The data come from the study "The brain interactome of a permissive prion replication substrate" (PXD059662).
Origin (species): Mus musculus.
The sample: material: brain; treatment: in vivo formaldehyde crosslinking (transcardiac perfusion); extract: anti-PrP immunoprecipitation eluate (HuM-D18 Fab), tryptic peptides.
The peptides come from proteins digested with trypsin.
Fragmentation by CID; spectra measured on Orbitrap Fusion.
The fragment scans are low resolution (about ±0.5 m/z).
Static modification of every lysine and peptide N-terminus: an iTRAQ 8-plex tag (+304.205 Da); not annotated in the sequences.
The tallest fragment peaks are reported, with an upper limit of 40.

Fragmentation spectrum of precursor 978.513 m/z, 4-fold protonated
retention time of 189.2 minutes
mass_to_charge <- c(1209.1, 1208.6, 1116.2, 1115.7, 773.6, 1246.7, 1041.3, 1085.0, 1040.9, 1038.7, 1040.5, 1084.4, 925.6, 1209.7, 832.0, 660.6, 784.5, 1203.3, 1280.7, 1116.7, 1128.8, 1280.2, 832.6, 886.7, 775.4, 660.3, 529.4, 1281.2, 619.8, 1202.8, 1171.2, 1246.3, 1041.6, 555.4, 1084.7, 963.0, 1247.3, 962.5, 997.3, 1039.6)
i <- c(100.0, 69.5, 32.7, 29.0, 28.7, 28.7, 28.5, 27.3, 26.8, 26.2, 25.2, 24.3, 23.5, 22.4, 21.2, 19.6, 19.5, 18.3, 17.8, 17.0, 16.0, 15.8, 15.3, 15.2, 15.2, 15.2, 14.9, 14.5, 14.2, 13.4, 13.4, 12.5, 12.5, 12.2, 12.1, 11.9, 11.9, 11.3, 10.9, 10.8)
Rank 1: TAFDDAIAELDTLNEDSYKDSTLIMQLLR with an M+1 precursor
Confidence: highly likely
Modified residues: only the fixed ones
Formula: C157[13C]14H277N41[15N]2O58S
Monoisotopic mass: 3909.0179 Da
Matched intensity: 22%
Protein: 14-3-3 protein gamma (Ywhag, P61982)
Residues: 199-227
Taxon: Mus musculus
Measured neutral mass: 3910.023 Da (M+1 peak)
Order not fixed by the main ion series: T1-A6, A8-L10, D11-L13, N14-E15, D16-T22, Q26-R29
Assignments: 529.4 is y4, 660.6 is y5, 773.6 is y6, 886.7 is y7, 925.6 is b6, 962.5 is b15 2+, 1038.7 is b7, 1039.6 is b7 M+1, 1115.7 is y16 2+, 1280.2 is y19 2+